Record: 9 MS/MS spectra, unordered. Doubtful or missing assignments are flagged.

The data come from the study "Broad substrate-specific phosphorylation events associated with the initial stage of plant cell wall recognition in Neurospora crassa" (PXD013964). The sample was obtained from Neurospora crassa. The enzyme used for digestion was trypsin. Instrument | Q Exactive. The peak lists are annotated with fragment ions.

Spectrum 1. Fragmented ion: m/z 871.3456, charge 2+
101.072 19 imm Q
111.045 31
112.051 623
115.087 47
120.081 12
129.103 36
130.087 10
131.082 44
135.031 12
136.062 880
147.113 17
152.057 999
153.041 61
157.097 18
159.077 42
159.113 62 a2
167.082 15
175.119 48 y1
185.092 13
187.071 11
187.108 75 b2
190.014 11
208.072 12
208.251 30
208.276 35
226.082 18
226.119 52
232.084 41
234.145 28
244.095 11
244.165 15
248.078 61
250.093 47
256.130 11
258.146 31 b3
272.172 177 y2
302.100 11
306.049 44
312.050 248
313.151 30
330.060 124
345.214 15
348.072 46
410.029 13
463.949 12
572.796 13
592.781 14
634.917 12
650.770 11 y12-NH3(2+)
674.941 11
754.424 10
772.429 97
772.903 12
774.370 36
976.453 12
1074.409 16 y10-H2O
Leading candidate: SVAS(ph)PQSSASGYTS(ph)PR
Probability correct: 0.60
Also possible: SVAS(ph)PQSSAS(ph)GYTSPR (0.05)

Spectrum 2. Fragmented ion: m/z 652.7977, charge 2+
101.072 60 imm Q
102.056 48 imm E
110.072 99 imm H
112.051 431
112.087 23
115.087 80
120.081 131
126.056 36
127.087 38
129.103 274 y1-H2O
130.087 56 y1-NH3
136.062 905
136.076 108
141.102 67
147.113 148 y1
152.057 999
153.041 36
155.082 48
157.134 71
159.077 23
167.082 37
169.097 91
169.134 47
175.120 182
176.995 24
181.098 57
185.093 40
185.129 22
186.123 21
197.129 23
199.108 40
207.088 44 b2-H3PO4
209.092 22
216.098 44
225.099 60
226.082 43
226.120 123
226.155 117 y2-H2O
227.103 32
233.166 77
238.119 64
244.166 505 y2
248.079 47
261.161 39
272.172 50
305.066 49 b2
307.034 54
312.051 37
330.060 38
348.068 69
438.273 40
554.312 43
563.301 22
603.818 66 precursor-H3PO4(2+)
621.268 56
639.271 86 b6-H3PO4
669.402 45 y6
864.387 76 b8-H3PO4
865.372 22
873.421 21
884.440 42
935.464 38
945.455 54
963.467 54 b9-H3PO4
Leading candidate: S(ph)HTTETPQVPK
Probability correct: 0.90
Also possible: SHT(ph)TETPQVPK (0.05)
PTMs: phosphorylation on S1; Calculated monoisotopic mass: 1303.5809 Da; Mass error: -0.1 ppm; Source protein: GTPase-activating protein GYP5 (NCU08499, Q7RUP0); Location: 119-129; Residues the ladder does not order: S1-H2, T3-E5, T6-V9

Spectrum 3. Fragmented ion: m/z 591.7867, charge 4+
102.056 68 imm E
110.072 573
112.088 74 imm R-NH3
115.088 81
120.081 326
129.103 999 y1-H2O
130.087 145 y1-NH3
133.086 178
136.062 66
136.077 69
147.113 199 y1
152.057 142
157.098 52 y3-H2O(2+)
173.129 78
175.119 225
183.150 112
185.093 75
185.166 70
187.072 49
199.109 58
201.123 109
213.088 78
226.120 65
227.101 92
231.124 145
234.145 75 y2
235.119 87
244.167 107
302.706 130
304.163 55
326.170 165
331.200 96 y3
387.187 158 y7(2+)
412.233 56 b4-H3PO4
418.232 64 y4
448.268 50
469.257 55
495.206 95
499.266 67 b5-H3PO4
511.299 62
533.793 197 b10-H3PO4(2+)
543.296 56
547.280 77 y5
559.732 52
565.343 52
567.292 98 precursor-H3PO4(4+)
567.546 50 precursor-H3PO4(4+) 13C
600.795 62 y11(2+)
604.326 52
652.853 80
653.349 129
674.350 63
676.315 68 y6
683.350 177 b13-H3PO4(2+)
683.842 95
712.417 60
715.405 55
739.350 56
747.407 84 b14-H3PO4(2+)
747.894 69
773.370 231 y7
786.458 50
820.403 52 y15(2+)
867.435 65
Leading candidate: RS(ph)SVSKPARDPSDKPEESPSK
Probability correct: 0.40
Also possible: RSS(ph)VSKPARDPSDKPEESPSK (0.40); RSSVS(ph)KPARDPSDKPEESPSK (0.15)
Source protein: GTP cyclohydrolase 1 (gch-1, P51599); Location: 45-65

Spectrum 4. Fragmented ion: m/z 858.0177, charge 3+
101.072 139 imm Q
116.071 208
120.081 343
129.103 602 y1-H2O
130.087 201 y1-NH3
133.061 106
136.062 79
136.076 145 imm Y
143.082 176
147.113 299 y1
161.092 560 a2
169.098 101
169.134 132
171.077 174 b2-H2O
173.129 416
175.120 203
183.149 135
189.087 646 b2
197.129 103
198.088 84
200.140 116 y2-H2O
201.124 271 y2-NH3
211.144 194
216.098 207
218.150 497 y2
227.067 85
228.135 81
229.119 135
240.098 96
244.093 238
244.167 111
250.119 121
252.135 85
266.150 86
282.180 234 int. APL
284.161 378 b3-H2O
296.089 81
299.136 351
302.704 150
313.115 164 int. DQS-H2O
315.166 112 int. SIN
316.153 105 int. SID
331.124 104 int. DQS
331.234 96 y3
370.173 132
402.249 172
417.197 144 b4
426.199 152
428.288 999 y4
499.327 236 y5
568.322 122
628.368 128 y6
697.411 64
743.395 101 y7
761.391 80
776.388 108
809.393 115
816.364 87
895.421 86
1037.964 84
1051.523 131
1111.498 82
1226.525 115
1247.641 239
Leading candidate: TSIDQSINYKDDS(ph)S(ph)DDEAPLAK
Probability correct: 0.35
Also possible: TSIDQS(ph)INYKDDS(ph)SDDEAPLAK (0.15); TSIDQSINY(ph)KDDS(ph)SDDEAPLAK (0.10); TSIDQS(ph)INYKDDSS(ph)DDEAPLAK (0.10)

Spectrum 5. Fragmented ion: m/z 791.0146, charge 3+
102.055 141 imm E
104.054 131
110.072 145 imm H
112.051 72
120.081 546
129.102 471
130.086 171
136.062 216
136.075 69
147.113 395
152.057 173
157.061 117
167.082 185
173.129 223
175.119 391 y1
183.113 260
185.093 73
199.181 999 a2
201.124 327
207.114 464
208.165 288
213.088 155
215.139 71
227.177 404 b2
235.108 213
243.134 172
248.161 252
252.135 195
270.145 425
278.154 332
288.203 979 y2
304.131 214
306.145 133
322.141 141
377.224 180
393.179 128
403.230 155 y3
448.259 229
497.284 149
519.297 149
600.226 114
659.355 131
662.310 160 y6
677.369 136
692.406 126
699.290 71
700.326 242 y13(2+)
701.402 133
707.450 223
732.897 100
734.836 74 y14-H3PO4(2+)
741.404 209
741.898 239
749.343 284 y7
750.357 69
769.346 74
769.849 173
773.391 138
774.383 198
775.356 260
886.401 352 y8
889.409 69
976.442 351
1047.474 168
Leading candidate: LIETSSSSS(ph)PTSEVHSSGDDLR
Probability correct: 0.75
Also possible: none found

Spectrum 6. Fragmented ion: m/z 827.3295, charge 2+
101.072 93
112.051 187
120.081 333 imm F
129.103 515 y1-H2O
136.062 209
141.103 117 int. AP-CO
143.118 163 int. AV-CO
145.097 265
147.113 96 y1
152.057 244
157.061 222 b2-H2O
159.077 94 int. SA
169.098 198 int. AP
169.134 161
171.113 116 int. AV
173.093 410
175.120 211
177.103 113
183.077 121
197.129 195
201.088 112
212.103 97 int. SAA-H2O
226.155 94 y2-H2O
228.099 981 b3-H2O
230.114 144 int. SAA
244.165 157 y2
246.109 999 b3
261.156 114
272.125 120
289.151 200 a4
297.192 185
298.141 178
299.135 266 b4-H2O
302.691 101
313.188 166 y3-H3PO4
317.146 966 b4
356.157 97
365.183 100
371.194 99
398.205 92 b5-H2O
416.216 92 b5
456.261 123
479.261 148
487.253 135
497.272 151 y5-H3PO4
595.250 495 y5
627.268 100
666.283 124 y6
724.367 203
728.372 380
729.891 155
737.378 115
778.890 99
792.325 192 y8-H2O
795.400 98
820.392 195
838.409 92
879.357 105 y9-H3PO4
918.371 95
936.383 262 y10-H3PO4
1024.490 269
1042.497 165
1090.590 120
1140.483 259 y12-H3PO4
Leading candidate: SSAAVGFGS(ph)GSAPSS(ph)PK
Probability correct: 0.50
Also possible: SSAAVGFGSGS(ph)APSS(ph)PK (0.45)
Source protein: Transcription initiation factor TFIID subunit 2 (NCU02052, V5IP24); Location: 1527-1543

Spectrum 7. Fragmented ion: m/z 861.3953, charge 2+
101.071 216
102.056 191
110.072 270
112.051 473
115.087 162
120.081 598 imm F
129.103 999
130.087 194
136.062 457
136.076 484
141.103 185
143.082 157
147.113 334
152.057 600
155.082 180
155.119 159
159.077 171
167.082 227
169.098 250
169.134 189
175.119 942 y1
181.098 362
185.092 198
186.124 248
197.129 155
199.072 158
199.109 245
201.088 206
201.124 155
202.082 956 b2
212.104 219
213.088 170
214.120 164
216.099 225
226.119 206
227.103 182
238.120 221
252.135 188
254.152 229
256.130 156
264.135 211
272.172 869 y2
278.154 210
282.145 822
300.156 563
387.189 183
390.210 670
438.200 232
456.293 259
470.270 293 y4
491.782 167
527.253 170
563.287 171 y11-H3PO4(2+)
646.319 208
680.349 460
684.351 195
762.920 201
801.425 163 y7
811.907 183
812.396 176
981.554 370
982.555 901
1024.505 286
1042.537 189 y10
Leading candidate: SNVPTT(ph)PGSPFSPTPR
Probability correct: 0.80
Also possible: SNVPT(ph)TPGSPFSPTPR (0.05); SNVPTTPGS(ph)PFSPTPR (0.05)
Source protein: Ima1 N-terminal domain-containing protein (NCU03345, Q1K524); Location: 459-474

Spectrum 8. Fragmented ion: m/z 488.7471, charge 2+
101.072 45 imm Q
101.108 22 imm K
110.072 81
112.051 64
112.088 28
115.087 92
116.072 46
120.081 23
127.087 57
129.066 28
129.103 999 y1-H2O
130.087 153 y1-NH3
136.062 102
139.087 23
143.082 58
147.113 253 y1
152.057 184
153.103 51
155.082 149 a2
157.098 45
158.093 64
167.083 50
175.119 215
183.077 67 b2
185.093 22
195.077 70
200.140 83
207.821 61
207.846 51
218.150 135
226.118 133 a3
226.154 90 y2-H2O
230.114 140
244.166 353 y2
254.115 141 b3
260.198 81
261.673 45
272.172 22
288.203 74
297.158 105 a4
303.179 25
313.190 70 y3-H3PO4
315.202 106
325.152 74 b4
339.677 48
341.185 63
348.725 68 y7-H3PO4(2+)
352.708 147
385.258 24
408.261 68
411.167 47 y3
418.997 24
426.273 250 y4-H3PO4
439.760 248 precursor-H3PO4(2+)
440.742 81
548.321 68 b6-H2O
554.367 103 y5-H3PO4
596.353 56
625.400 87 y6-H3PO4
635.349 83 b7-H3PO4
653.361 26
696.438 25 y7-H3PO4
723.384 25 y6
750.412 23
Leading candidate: (pyro)-QAAAKLS(ph)PK
Probability correct: 0.99
Also possible: none found
PTMs: cyclisation to pyroglutamate on the N-terminus and phosphorylation on S7; Calculated monoisotopic mass: 975.4790 Da; Mass error: +0.6 ppm; Source protein: GATA-type transcription factor sre (sre, Q1K8E7); Location: 170-178; Residues the ladder does not order: Q1-A2, K5-L6

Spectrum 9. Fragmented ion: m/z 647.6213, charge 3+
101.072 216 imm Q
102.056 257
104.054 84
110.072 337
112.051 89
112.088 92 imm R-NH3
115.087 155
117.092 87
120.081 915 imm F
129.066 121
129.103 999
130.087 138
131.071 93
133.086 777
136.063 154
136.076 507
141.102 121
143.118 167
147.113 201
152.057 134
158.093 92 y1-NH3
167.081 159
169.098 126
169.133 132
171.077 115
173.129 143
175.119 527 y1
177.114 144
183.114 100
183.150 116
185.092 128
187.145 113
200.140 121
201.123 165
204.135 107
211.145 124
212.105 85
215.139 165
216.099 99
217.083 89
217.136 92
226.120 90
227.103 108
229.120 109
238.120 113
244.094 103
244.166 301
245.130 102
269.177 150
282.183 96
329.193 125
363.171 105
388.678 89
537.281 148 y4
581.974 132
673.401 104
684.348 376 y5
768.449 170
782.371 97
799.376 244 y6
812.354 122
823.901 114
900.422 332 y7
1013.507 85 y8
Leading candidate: S(ph)RQSSNTSLTDFNTFR
Probability correct: 0.25
Also possible: SRQSSNT(ph)SLTDFNTFR (0.15); SRQS(ph)SNTSLTDFNTFR (0.15); SRQSSNTS(ph)LTDFNTFR (0.15)